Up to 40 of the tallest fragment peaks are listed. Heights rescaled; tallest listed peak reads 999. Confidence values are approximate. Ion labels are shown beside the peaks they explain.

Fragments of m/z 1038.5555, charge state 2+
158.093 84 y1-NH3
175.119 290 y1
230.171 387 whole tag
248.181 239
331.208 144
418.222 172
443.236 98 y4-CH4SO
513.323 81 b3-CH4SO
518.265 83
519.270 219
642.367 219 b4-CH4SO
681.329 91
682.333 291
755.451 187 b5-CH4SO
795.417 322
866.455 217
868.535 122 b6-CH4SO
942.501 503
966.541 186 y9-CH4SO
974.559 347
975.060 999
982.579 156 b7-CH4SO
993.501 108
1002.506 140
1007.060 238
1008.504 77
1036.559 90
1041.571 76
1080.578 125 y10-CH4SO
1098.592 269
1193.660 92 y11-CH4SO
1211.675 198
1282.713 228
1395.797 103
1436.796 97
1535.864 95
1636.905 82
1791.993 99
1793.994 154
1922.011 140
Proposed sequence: (tmt)-M(ox)TVELINPIAIEQGM(ox)R
Estimated probability: 60%

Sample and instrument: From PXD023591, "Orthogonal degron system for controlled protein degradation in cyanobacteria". Biological source: Synechococcus elongatus PCC 7942 = FACHB-805. Sample conditions: strain: PCC 7942; method: TMT labelling, nanoLC-MS/MS Q Exactive HF-X, HCD DDA; mixed conditions: uninduced, 2 h induced, 4 h induced degron system (3 replicates each). Protein cleavage by trypsin.